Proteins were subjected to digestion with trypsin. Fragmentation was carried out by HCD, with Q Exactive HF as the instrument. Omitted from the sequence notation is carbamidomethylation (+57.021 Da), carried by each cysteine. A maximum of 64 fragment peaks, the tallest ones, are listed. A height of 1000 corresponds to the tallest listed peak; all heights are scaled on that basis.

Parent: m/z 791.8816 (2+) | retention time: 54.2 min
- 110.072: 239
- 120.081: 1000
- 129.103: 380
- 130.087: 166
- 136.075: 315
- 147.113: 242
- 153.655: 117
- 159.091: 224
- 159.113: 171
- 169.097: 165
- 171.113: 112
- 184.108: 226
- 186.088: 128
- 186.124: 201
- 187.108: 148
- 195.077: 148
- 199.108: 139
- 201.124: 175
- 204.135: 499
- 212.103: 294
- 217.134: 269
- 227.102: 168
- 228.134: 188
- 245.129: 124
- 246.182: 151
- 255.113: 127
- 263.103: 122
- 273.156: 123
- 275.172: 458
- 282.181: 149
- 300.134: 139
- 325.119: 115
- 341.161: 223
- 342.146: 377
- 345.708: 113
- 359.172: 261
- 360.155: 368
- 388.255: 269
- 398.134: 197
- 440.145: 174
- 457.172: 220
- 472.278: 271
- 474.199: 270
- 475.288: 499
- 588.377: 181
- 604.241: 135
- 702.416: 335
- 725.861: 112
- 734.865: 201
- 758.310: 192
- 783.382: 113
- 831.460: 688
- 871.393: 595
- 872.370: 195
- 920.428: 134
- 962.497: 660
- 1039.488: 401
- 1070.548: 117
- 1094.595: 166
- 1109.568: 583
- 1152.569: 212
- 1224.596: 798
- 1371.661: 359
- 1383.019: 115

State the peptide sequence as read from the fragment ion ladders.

With m/z 791.8816 and charge 2+, the precursor has a neutral mass of 1581.749 Da.

We read the y series from the C-terminus, starting from water plus a proton (19.018):
y1 147.113: +128.095 = K
y2 204.135: +57.022 = G
y3 275.172: +71.037 = A
y4 388.255: +113.083 = L/I
y5 475.288: +87.033 = S
y6 588.377: +113.089 = L/I
y7 702.416: +114.039 = N
y8 831.460: +129.044 = E
y9 962.497: +131.037 = M
y10 1109.568: +147.071 = F
y11 1224.596: +115.028 = D
y12 1371.661: +147.065 = F
Spacing between the final y ion and MH+: 211.09 = perhaps N + P (order unknown)

Take a proton (1.007) as the start and read the b series from the N-terminus:
b2 212.103: +211.096 = perhaps N + P (order unknown)
b3 359.172: +147.069 = F
b4 474.199: +115.027 = D

These singly charged ions give only part of the sequence: {211.096}FDFMENLSLAGK. Each L may be isoleucine.

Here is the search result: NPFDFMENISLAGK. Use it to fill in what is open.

Gap 211.096 -> NP (211.096)
The whole peptide comes to 1581.750 Da, against 1581.749 measured.

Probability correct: 99%
Labelled peaks:
- y1 +K, 147.113
- y2 +G, 204.135
- y3 +A, 275.172
- y4 +L, 388.255
- y5 +S, 475.288
- y6 +I, 588.377
- y7 +N, 702.416
- y8 +E, 831.460
- y9 +M, 962.497
- y10 +F, 1109.568
- y11 +D, 1224.596
- y12 +F, 1371.661
- y13++ +P, 734.865
- b2 +NP, 212.103
- b3 +F, 359.172
- b4 +D, 474.199
- y1-H2O, 129.103
- y1-NH3, 130.087
- y2-H2O, 186.124
- y2-NH3, 187.108
- y13-H2O++, 725.861
- b2-NH3, 195.077
- b3-H2O, 341.161
- b3-NH3, 342.146
- b4-NH3, 457.172
- b5-NH3, 604.241
- a2, 184.108
- int. IS, 201.124
- int. PF-CO, 217.134
- int. NI, 228.134
- int. PF, 245.129
- int. FD, 263.103
- int. PFD, 360.155
- immonium F, 120.081